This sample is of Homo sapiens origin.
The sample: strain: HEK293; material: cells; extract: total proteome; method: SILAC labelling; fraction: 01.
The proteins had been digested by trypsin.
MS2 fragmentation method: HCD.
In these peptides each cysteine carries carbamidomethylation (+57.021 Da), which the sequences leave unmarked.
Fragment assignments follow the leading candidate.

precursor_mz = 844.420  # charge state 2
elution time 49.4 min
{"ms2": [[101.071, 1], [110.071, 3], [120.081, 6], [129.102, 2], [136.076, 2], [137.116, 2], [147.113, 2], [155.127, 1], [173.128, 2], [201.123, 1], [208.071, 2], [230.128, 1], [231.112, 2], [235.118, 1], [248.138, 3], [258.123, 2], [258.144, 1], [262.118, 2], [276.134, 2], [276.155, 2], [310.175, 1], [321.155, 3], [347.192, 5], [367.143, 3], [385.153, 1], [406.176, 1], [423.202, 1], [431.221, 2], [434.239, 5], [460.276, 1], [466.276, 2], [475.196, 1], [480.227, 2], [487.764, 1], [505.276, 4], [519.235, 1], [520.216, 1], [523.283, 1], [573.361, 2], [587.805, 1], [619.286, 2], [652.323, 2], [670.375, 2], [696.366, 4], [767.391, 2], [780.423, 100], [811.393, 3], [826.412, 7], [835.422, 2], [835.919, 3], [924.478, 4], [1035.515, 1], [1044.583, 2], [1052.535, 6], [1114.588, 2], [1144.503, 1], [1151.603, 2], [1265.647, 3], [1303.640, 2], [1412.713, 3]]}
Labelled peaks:
* 147.113 = y1
* 466.276 = y3
* 696.366 = y5
* 811.393 = y6
* 924.478 = y7
* 1052.535 = y8
* 1151.603 = y9
* 1265.647 = y10
* 1412.713 = y11
* 276.134 = b2
* 423.202 = b3
* 129.102 = y1-H2O
* 1035.515 = y8-NH3
* 258.123 = b2-H2O
* 406.176 = b3-NH3
* 519.235 = b4-H2O
* 520.216 = b4-NH3
* 619.286 = b5-NH3
* 101.071 = a1
* 248.138 = a2
* 835.422 = p-H2O++
* 835.919 = p-NH3++
* 120.081 = immonium F
* 136.076 = immonium Y
Proposed peptide: QFFNVQLDTEYRK
Posterior probability: 99%
Molecular formula: C77H114N20O23; Calculated monoisotopic mass: 1686.8366 Da; Bond coverage: 9 of 12; Organism: Homo sapiens